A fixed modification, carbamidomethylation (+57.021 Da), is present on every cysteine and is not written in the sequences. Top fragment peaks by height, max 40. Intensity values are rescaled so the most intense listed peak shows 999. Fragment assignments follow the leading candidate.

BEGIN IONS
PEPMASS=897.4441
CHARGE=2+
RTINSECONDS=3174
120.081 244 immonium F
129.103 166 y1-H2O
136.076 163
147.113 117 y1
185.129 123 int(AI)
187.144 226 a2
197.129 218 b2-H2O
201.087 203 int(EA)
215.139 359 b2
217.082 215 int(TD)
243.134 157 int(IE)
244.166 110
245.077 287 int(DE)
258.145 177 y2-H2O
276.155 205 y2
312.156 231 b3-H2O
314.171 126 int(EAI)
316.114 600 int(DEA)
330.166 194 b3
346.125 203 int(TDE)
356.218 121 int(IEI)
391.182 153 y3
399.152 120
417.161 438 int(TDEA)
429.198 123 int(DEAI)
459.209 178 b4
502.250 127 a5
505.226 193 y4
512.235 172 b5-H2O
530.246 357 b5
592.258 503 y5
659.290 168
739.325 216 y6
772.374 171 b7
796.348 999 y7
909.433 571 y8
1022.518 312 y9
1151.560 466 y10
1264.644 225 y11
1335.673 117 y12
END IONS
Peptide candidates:
#1 LTDEAIEILGFSNDEK (almost certain, 99%)
Calculated mass: 1792.8731 Da
Error: +0.3 ppm
Backbone bonds with an ion: 14 of 15
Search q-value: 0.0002
Neutral mass: 1792.874 Da
Order taken from the database: L1-T2

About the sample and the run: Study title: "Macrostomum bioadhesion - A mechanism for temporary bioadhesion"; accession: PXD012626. Taxon: Macrostomum lignano. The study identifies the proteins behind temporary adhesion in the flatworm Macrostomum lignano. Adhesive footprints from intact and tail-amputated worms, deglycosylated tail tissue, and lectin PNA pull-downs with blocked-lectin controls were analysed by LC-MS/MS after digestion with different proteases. Sample conditions: strain: DV1; material: tail tissue; extract: deglycosylated. The protein sample was treated with trypsin for digestion. Acquisition: HCD on Q Exactive.